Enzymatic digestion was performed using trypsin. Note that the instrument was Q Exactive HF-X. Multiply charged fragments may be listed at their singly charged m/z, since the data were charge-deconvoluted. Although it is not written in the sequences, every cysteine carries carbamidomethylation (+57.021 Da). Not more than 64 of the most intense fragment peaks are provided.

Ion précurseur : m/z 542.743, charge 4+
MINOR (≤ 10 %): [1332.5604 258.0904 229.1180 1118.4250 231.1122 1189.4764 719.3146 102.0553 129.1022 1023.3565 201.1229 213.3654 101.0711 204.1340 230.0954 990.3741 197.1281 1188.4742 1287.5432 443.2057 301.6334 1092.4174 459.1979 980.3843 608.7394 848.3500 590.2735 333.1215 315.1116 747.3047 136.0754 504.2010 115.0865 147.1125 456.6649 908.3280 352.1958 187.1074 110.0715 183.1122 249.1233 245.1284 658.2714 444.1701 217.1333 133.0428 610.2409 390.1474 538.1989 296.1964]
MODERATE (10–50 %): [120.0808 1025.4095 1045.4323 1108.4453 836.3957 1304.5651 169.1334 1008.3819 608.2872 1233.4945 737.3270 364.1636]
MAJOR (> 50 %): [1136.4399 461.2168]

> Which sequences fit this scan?
LDEDHHTCQPVVEFPCGK (very high, 99%)

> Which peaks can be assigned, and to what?
immonium Q at 101.0711 | immonium E at 102.0553 | immonium H at 110.0715 | immonium F at 120.0808 | y1-H2O at 129.1022 | immonium C(cam) at 133.0428 | y1 at 147.1125 | internal PV-CO at 169.1334 | y2-NH3 at 187.1074 | internal PV at 197.1281 | a2 at 201.1229 | y2 at 204.1340 | internal FP-CO at 217.1333 | b2 at 229.1180 | internal PC-CO at 230.0954 | y4 2+ at 231.1122 | internal FP at 245.1284 | internal PC at 258.0904 | internal PVV at 296.1964 | internal PCG at 315.1116 | y3 at 364.1636 | y4-H2O at 443.2057 | y4 at 461.2168 | y5 at 608.2872 | b10-NH3 2+ at 608.7394 | b5 at 610.2409 | b11-NH3 2+ at 658.2714 | y6-H2O at 719.3146 | y6 at 737.3270 | b6 at 747.3047 | y7 at 836.3957 | b7 at 848.3500 | a8 at 980.3843 | b8-H2O at 990.3741 | b8 at 1008.3819 | a9 at 1108.4453 | b9-H2O at 1118.4250 | b9 at 1136.4399 | b10 at 1233.4945 | a11 at 1304.5651 | b11 at 1332.5604

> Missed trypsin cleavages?
None present.

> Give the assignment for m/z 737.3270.
Assignment for m/z 737.3270: y6, i.e. the last 6 residues (EFPCGK), charge 1+.

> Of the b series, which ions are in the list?
b2, b5, b6, b7, b8, b9, b10 and b11.